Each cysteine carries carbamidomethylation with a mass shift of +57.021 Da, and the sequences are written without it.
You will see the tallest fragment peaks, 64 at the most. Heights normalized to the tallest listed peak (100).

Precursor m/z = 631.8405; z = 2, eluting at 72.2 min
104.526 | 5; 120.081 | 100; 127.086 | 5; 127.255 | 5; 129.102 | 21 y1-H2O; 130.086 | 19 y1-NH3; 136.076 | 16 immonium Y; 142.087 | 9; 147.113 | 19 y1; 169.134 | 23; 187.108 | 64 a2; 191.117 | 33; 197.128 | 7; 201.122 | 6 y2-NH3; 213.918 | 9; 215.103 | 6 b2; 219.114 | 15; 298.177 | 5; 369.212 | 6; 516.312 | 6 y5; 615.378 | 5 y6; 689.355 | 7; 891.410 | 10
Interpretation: DVGGGYVVANLAK (confidence 90%)
Chemical formula: C56H91N15O18 | Monoisotopic mass: 1261.6667 Da | Explained intensity: 40% | Bonds covered: 4 of 12 | Residues whose order the peaks leave open: D1-V2, G3-V7, A9-A12

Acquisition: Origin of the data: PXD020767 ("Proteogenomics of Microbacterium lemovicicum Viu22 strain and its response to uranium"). The sample comes from Microbacterium sp. LEw-1055. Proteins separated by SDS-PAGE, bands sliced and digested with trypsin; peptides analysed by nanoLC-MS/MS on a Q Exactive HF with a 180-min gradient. Sample conditions: strain: Viu22. The peptides come from proteins digested with trypsin. The measurements were made on Q Exactive HF.